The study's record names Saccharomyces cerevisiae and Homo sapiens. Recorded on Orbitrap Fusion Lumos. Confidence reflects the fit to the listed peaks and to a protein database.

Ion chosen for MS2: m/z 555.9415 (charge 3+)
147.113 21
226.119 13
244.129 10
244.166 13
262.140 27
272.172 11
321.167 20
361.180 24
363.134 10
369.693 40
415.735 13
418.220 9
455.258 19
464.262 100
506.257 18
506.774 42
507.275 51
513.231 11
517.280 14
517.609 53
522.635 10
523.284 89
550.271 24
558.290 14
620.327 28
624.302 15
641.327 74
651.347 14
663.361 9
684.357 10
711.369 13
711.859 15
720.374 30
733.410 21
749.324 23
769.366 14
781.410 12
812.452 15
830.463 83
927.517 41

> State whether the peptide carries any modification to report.
Yes, report phosphorylation on T6.

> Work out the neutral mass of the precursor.
Result 1664.803 Da; calc: (m/z − 1.00728) × 3.

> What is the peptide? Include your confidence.
1. KDKEGT[Phospho]PPLTKEDK - 99%

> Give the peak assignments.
{"y8^2": 464.262, "prec-H3PO4^3": 523.284, "y7": 830.463, "b6-H3PO4": 641.327, "y8": 927.517, "b7-H3PO4^2": 369.693, "y13-H3PO4^2": 720.374, "y5": 620.327, "y2": 262.140, "prec-NH3^3": 550.271, "y1": 147.113, "y6": 733.410, "b6-H3PO4^2": 321.167, "y8-H2O^2": 455.258, "y7-H2O": 812.452, "b13-H3PO4^2+i": 711.859, "b5": 558.290, "y13^2": 769.366, "b2-H2O": 226.119, "b13-H3PO4^2": 711.369, "y7^2": 415.735, "b2": 244.129, "PLTKED internal": 684.357, "b8-H3PO4^2": 418.220}

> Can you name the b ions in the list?
b2 and b5.

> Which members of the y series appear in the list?
y1, y2, y5, y6, y7, y8 and y13.

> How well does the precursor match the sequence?
Error +0.3 ppm vs. calculated m/z 555.9414.

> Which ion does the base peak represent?
mz=464.262; ion=y8^2; description=the last 8 residues (PPLTKEDK), charge 2+